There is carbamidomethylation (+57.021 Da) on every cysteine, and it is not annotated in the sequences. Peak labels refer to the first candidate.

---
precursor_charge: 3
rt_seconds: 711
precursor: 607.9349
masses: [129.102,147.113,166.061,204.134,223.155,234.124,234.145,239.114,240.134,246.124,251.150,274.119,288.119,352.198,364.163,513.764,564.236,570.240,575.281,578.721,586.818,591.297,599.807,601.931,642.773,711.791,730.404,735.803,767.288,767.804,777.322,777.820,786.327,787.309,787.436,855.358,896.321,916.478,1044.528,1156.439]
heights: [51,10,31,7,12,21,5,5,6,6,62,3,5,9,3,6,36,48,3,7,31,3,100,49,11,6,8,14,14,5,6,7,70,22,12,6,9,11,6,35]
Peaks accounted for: 147.113 is y1, 204.134 is y2, 364.163 is y3, 767.288 is y6, 896.321 is y7, 1156.439 is y9, 578.721 is y9 2+, 642.773 is y10 2+, 735.803 is y12 2+, 786.327 is y13 2+, 570.240 is y14 3+, 251.150 is b2, 352.198 is b3, 129.102 is y1-H2O, 777.322 is y13-H2O 2+, 777.820 is y13-NH3 2+, 223.155 is a2, 601.931 is p-H2O 3+, 239.114 is int(HT), 288.119 is int(TGE)
Best match: IHTGEKPYQ[Deamidated]CNECGK 0.20 / IHTGEKPYECDQCGK 0.15

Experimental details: The biological material was derived from Homo sapiens. Proteins were proteolysed with trypsin. Fragment ions were generated by HCD.